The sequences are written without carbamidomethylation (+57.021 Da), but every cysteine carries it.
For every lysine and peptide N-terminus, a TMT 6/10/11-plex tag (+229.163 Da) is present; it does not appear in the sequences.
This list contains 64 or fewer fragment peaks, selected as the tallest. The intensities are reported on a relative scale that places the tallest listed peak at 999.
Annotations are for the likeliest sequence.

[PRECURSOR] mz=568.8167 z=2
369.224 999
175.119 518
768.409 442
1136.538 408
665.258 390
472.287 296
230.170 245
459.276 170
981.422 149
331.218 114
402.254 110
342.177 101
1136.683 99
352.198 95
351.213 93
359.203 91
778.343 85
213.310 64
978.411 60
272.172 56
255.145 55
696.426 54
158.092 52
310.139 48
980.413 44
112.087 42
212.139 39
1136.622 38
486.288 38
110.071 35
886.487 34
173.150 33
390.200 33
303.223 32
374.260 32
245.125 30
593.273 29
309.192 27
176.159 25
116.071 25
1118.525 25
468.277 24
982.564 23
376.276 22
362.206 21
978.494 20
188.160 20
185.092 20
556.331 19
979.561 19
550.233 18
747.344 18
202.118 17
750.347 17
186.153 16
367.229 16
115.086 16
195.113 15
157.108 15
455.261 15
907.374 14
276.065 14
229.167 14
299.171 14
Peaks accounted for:
y3 369.22
y1 175.12
b6 768.41
intact tag 230.17
b3 459.28
b1 331.22
b2 402.25
y3-NH3 352.20
y3-H2O 351.21
y2 272.17
y2-NH3 255.15
y1-NH3 158.09
PPD internal 310.14
Imm-R-NH3 112.09
precursor 1136.62
a1 303.22
a2 374.26
b4 556.33
PP internal 195.11
y1-H2O 157.11
Proposed sequence: TAGPPDPPR (0.99)
Chemical formula: C47[13C]4H82N13[15N]O15; Error: -0.0 ppm; Explained intensity: 55%; From protein: Coiled-coil domain-containing protein 120 (CCDC120, Q96HB5); Order not fixed by the main ion series: P5-D6

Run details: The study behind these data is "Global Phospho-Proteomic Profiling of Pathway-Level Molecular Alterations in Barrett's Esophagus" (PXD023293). The sample was sourced from Homo sapiens. Experimental condition: material: esophageal biopsy; multiplexed: Barrett's esophagus, paired adjacent normal and non-Barrett's control biopsies. Protein cleavage by trypsin. The peptides were measured on Q Exactive HF-X. Multiply charged fragments may be listed at their singly charged m/z, since the data were charge-deconvoluted.